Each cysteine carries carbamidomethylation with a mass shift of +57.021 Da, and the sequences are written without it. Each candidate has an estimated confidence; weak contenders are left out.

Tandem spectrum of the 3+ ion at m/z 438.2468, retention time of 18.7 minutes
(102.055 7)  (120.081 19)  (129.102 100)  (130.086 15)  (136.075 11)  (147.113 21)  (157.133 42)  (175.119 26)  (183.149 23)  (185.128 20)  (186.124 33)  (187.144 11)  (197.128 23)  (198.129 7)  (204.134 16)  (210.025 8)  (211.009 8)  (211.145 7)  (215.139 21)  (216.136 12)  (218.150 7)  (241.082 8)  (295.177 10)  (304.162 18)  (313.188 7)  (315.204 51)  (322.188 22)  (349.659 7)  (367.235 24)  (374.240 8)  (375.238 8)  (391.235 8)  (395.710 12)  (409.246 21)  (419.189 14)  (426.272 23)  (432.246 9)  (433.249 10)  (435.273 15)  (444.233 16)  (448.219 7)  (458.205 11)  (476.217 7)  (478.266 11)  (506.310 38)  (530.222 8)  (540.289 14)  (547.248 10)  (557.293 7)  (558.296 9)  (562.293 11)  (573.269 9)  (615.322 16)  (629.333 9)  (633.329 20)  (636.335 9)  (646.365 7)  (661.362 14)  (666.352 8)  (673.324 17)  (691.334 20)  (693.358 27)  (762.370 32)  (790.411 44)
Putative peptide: SKPIPPGGTYPAK
Confidence: 99%
Monoisotopic mass: 1311.7187 Da
Backbone bonds with an ion: 10 of 12
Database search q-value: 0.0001
Organism: Pisum sativum
Observed mass: 1311.719 Da
Peak identities:
(102.055 7) [none]  (120.081 19) [none]  (129.102 100) [y1-H2O]  (130.086 15) [y1-NH3]  (136.075 11) [Imm-Y]  (147.113 21) [y1]  (157.133 42) [none]  (175.119 26) [none]  (183.149 23) [none]  (185.128 20) [none]  (186.124 33) [none]  (187.144 11) [none]  (197.128 23) [none]  (198.129 7) [none]  (204.134 16) [none]  (210.025 8) [none]  (211.009 8) [none]  (211.145 7) [none]  (215.139 21) [none]  (216.136 12) [b2]  (218.150 7) [y2]  (241.082 8) [none]  (295.177 10) [b3-H2O]  (304.162 18) [none]  (313.188 7) [b3]  (315.204 51) [y3]  (322.188 22) [none]  (349.659 7) [none]  (367.235 24) [none]  (374.240 8) [none]  (375.238 8) [none]  (391.235 8) [none]  (395.710 12) [y8^2]  (409.246 21) [b4-NH3]  (419.189 14) [none]  (426.272 23) [b4]  (432.246 9) [prec-H2O^3]  (433.249 10) [none]  (435.273 15) [none]  (444.233 16) [y9^2]  (448.219 7) [none]  (458.205 11) [none]  (476.217 7) [internal-PGGTY]  (478.266 11) [y4]  (506.310 38) [none]  (530.222 8) [none]  (540.289 14) [none]  (547.248 10) [none]  (557.293 7) [none]  (558.296 9) [none]  (562.293 11) [y5-NH3]  (573.269 9) [internal-PPGGTY]  (615.322 16) [none]  (629.333 9) [none]  (633.329 20) [none]  (636.335 9) [y6]  (646.365 7) [none]  (661.362 14) [none]  (666.352 8) [none]  (673.324 17) [none]  (691.334 20) [none]  (693.358 27) [y7]  (762.370 32) [none]  (790.411 44) [y8]

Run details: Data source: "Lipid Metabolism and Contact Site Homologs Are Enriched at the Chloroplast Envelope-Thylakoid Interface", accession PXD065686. Species sampled: Lathyrus oleraceus. Sample conditions: material: chloroplast membrane fraction; extract: sucrose gradient membrane fraction, in-gel tryptic digest. Digested with trypsin. Instrument = Orbitrap Eclipse.